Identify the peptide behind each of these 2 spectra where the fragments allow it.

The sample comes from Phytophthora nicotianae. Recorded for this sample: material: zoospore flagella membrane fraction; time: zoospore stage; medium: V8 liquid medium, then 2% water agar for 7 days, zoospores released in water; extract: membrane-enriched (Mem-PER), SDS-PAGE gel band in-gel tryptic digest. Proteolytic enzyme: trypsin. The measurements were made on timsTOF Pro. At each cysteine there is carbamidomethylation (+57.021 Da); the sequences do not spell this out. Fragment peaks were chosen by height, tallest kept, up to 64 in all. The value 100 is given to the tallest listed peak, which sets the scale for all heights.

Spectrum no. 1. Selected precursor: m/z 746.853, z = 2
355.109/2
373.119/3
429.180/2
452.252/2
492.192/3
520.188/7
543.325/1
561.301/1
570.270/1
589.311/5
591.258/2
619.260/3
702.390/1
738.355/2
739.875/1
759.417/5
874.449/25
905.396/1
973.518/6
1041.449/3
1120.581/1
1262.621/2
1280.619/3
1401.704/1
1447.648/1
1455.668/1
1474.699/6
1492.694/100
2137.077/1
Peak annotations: b3-H2O 355.109 | b3 373.119 | y4 452.252 | a4 492.192 | b4 520.188 | y5 589.311 | a5 591.258 | b5 619.260 | y6 702.390 | y7 759.417 | y8 874.449 | y9 973.518 | b9 1041.449 | y10 1120.581 | y11 1280.619 | precursor 1492.694
Suggested sequence: (-17.03)-QTCFVDGLHFSAK - firm
Modifications: cyclisation to pyroglutamate on the N-terminus | Molecular formula: C67H97N17O20S | Measured neutral mass: 1491.691 Da

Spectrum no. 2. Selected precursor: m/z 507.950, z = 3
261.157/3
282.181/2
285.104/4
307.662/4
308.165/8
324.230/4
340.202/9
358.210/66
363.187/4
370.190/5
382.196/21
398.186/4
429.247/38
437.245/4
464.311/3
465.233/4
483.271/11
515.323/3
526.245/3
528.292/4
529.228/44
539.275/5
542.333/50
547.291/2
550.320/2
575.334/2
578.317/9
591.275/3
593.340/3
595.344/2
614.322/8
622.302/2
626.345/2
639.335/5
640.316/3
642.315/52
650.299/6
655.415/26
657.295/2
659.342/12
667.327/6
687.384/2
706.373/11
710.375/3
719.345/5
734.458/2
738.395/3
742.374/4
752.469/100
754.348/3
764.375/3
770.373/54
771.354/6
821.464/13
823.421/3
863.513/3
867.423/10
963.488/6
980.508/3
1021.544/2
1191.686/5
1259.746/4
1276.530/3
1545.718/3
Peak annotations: y3 261.157 | internal-LAP 282.181 | internal-HM(+15.99) 285.104 | internal-PLL 324.230 | y4-H2O 340.202 | y4 358.210 | b3 382.196 | internal-LHM(+15.99) 398.186 | y5 429.247 | b4-CH4SO 465.233 | internal-HM(+15.99)IQ 526.245 | b4 529.228 | y6 542.333 | b5-CH4SO 578.317 | a5 614.322 | b5 642.315 | y7 655.415 | y13-NH3 2+ 687.384 | b6-CH4SO 706.373 | a6 742.374 | y8 752.469 | b6 770.373 | b7 867.423 | b8-NH3 963.488 | b8 980.508
Suggested sequence: MLHM(+15.99)IQPLLAPGGK - fair or M(+15.99)LHMIQPLLAPGGK - speculative
The peaks do not settle the modification site.
Measured neutral mass: 1520.828 Da